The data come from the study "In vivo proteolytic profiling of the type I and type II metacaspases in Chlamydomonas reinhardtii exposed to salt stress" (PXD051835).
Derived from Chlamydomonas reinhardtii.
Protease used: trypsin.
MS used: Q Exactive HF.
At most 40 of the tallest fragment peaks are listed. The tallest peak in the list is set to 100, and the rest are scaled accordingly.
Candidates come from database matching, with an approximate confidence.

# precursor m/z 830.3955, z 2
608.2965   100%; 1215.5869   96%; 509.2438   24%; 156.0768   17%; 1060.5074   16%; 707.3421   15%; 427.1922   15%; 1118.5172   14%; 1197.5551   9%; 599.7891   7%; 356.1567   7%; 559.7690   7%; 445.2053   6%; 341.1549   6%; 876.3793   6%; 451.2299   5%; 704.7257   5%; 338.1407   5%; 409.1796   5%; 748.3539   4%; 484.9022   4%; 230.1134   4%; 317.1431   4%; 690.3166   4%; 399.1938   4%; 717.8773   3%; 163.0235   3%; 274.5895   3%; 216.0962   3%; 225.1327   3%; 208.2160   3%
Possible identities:
1) TGASGAPPQQQQPAGGAH | 90%
Monoisotopic mass: 1658.7761 Da
Explained intensity: 83%
Cleavages seen: 7 of 17
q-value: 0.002
From protein: VHS domain-containing protein (CHLRE_13g585100v5, A0A2K3D0P9)
Protein positions: 537-554
Precursor neutral mass: 1658.776 Da
Peak assignments:
608.2965   100% [y12^2]; 1215.5869   96% [y12]; 509.2438   24% [y6]; 156.0768   17% [y1]; 1060.5074   16% [none]; 707.3421   15% [internal-PPQQQQ]; 427.1922   15% [b6-H2O]; 1118.5172   14% [y11]; 1197.5551   9% [none]; 599.7891   7% [y12-NH3^2]; 356.1567   7% [b5-H2O]; 559.7690   7% [y11^2]; 445.2053   6% [b6]; 341.1549   6% [y4]; 876.3793   6% [y9-NH3]; 451.2299   5% [internal-PPQQ]; 704.7257   5% [none]; 338.1407   5% [none]; 409.1796   5% [none]; 748.3539   4% [none]; 484.9022   4% [none]; 230.1134   4% [b3]; 317.1431   4% [b4]; 690.3166   4% [none]; 399.1938   4% [none]; 717.8773   3% [none]; 163.0235   3% [none]; 274.5895   3% [none]; 216.0962   3% [internal-GAS]; 225.1327   3% [none]; 208.2160   3% [none]